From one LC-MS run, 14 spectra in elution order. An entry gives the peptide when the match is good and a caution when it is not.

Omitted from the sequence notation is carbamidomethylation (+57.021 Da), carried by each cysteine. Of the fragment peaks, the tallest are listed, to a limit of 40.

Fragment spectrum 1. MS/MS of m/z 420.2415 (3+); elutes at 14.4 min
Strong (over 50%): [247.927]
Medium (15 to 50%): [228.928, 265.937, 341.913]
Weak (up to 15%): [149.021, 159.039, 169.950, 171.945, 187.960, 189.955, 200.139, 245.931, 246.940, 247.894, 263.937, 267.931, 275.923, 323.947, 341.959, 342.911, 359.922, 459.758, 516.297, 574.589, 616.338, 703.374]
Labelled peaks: {"y5": 616.338, "y6": 703.374, "y8 2+": 459.758, "y9 2+": 516.297, "a2": 200.139}
Possible sequences:
1. NIISKSPDKTR (90%)
Error: -1.1 ppm | Bond coverage: 4 of 10 | Observed mass: 1257.703 Da

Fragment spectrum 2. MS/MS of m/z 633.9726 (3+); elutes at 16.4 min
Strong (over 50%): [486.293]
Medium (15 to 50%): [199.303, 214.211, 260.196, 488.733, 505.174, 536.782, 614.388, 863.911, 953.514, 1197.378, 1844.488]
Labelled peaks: {"y2": 260.196, "y4": 486.293, "y5": 614.388, "y9 2+": 536.782}
Possible sequences:
1. KENNNNNDDEVKPELK (90%)
Error: -0.5 ppm | Bond coverage: 4 of 15 | Observed mass: 1898.896 Da

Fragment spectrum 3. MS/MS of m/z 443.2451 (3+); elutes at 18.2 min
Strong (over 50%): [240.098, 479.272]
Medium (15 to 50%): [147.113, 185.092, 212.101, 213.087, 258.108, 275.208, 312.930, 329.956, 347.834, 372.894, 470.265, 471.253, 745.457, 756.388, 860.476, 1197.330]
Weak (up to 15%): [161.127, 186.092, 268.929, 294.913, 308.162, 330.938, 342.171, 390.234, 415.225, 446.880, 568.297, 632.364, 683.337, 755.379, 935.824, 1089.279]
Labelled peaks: {"y1": 147.113, "y2": 275.208, "y3": 390.234, "y6": 745.457, "y7": 860.476, "y8 2+": 479.272, "b2": 258.108, "y8-H2O 2+": 470.265, "b2-H2O": 240.098, "int. PD-CO": 185.092, "int. PD": 213.087, "int. DLNK": 471.253, "int. PDLNKD": 683.337}
Possible sequences:
1. EQLPDLNKDKK (99%)
Error: -0.6 ppm | Bond coverage: 7 of 10 | Observed mass: 1326.713 Da

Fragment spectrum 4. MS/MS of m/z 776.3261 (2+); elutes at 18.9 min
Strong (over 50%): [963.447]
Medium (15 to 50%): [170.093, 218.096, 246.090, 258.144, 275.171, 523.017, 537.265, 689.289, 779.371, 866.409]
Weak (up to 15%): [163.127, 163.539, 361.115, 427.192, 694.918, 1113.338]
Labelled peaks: {"y2": 275.171, "y4": 537.265, "y6": 779.371, "y7": 866.409, "y8": 963.447, "b2": 246.090, "b3": 361.115, "y2-NH3": 258.144, "a2": 218.096, "int. PSNQ": 427.192, "int. PSNQFD": 689.289}
Possible sequences:
1. NMDNNPSNQFDQK (99%)
Error: -2.8 ppm | Bond coverage: 7 of 12 | Observed mass: 1550.638 Da

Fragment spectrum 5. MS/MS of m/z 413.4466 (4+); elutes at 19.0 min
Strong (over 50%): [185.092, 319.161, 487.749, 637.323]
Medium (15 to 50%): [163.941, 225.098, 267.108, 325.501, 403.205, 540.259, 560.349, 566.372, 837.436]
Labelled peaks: {"y3": 403.205, "y4": 540.259, "y5": 637.323, "y5 2+": 319.161, "y7": 837.436, "y8 2+": 487.749, "y8 3+": 325.501, "int. HS": 225.098}
Possible sequences:
1. ETMSDIHSIPHNNR (90%)
Error: -0.4 ppm | Bond coverage: 5 of 13 | Observed mass: 1649.757 Da

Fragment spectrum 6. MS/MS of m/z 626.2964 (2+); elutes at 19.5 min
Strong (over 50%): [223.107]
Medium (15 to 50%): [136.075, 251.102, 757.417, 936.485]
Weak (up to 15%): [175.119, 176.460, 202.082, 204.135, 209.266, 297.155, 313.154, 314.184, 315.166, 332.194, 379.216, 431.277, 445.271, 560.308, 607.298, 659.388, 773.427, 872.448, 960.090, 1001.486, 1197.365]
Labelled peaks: {"y2": 204.135, "y3": 332.194, "y4": 445.271, "y7": 757.417, "y7 2+": 379.216, "y8": 872.448, "y9": 1001.486, "b2": 251.102, "y3-H2O": 314.184, "y3-NH3": 315.166, "a2": 223.107, "imm. Y": 136.075}
Possible sequences:
1. SYEDPTNIQGK (99%)
Error: +0.3 ppm | Bond coverage: 6 of 10 | Observed mass: 1250.578 Da

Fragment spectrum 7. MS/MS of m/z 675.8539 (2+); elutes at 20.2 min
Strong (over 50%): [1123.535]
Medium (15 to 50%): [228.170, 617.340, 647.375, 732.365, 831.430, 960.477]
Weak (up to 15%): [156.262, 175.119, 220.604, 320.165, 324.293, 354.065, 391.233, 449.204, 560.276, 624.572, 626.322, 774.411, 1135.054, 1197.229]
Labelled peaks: {"y1": 175.119, "y5": 617.340, "y6": 732.365, "y7": 831.430, "y8": 960.477, "y9": 1123.535, "y10 2+": 626.322, "b2": 228.170, "b3": 391.233}
Possible sequences:
1. VKYEVDQNSIR (99%)
Error: -0.5 ppm | Bond coverage: 7 of 10 | Observed mass: 1349.693 Da

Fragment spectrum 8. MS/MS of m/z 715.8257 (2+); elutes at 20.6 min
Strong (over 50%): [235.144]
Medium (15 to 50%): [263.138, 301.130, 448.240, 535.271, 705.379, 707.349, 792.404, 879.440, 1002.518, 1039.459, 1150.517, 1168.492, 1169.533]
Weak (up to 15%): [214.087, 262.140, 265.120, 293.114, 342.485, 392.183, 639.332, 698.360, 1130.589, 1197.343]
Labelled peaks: {"y2": 262.140, "y4": 448.240, "y5": 535.271, "y7": 705.379, "y8": 792.404, "y9": 879.440, "y10": 1039.459, "b2": 263.138, "b3": 392.183, "y11-H2O": 1150.517, "a2": 235.144, "int. YE-CO": 265.120, "int. YE": 293.114}
Possible sequences:
1. VYECSSGISSVDK (99%)
Error: -1.9 ppm | Bond coverage: 8 of 12 | Observed mass: 1429.637 Da

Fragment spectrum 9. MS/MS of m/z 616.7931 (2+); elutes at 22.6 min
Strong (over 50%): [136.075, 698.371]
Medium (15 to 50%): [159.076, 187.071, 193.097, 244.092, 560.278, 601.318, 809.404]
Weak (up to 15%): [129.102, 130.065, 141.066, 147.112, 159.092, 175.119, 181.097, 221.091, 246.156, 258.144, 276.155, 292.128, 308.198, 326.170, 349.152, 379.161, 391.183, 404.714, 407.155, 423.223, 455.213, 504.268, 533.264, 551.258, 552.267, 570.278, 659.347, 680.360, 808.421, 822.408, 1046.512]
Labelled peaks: {"y1": 147.112, "y2": 276.155, "y3": 391.183, "y4": 504.268, "y5": 601.318, "y6": 698.371, "y9": 1046.512, "b2": 187.071, "b3": 244.092, "b4": 407.155, "y1-H2O": 129.102, "y2-H2O": 258.144, "y6-H2O": 680.360, "y7-H2O": 808.421, "y7-NH3": 809.404, "y7-H2O 2+": 404.714, "a2": 159.076, "a4": 379.161, "int. GY-CO": 193.097, "int. GY": 221.091, "int. YQ": 292.128, "int. PPL": 308.198, "int. PLD": 326.170, "int. GYQ": 349.152, "int. PPLD": 423.223, "int. PLDE": 455.213, "int. PPLDE": 552.267, "imm. Y": 136.075}
Possible sequences:
1. DAGYQPPLDEK (99%)
Error: -0.4 ppm | Bond coverage: 9 of 10 | Observed mass: 1231.572 Da

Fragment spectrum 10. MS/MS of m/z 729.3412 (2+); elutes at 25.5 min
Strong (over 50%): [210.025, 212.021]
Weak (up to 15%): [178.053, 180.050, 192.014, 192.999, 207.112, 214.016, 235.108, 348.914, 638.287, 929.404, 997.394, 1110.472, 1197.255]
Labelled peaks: {"y10": 997.394, "y11": 1110.472, "b2": 235.108, "a2": 207.112}
Possible sequences:
1. SFIIEDSNSSSSGK (60%)
2. another sequence or form (40%)
Observed mass: 1456.668 Da

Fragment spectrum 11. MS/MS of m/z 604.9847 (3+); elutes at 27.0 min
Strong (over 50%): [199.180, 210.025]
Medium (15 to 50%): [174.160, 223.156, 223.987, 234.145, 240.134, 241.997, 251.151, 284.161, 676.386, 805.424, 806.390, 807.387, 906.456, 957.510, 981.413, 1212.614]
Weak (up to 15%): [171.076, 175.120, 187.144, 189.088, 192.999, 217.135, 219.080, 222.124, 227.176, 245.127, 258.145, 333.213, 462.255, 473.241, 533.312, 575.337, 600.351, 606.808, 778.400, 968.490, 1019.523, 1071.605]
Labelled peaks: {"y2": 234.145, "y3": 333.213, "y4": 462.255, "y5": 575.337, "y6": 676.386, "y7": 805.424, "y8": 968.490, "y10": 1212.614, "y10 2+": 606.808, "y13 2+": 778.400, "b2": 258.145, "b4": 473.241, "b2-H2O": 240.134}
Possible sequences:
1. EKNTKPFYETIEVSK (99%)
Error: +1.0 ppm | Bond coverage: 10 of 14 | Observed mass: 1811.932 Da

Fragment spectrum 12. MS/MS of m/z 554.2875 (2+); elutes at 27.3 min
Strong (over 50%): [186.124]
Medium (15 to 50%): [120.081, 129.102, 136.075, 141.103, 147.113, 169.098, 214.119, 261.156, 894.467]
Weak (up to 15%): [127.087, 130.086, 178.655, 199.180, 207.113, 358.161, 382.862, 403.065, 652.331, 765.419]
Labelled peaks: {"y1": 147.113, "y2": 261.156, "y5": 652.331, "y6": 765.419, "y7": 894.467, "b2": 214.119, "y1-H2O": 129.102, "y1-NH3": 130.086, "a2": 186.124, "int. ELD": 358.161, "imm. Y": 136.075}
Possible sequences:
1. NVELDYINK (99%)
Error: -0.3 ppm | Bond coverage: 5 of 8 | Observed mass: 1106.560 Da

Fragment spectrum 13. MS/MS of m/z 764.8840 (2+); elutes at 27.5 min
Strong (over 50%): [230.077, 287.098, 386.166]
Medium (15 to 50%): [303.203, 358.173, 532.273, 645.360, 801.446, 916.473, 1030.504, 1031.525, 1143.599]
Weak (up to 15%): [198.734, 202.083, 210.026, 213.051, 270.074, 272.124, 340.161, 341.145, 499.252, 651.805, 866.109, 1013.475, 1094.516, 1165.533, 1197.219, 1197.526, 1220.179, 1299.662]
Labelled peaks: {"y3": 303.203, "y5": 532.273, "y6": 645.360, "y8": 801.446, "y9": 916.473, "y11": 1143.599, "b2": 230.077, "b3": 287.098, "b4": 386.166, "b5": 499.252, "b2-NH3": 213.051, "b3-NH3": 270.074, "b11-NH3": 1094.516, "a2": 202.083, "a4": 358.173, "int. DGV": 272.124}
Possible sequences:
1. NDGVINDGVINDGVK (99%)
Error: +0.4 ppm | Bond coverage: 9 of 14 | Observed mass: 1527.753 Da

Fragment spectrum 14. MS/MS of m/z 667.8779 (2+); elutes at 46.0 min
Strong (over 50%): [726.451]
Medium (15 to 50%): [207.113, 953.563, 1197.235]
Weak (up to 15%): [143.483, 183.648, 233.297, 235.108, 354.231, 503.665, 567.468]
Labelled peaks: {"y6": 726.451, "y8": 953.563, "b2": 235.108, "a2": 207.113}
Possible sequences:
1. FSFNLPLLVER (90%)
Error: +1.4 ppm | Bond coverage: 3 of 10 | Observed mass: 1333.741 Da

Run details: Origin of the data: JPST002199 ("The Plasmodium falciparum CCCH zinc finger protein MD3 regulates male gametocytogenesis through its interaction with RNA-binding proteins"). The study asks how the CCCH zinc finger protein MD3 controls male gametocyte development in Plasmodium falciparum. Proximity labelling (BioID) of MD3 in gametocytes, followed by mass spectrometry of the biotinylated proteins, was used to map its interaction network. Recorded for this sample: organism: Plasmodium falciparum. Enzymatic digestion was performed using trypsin. Fragmented using HCD.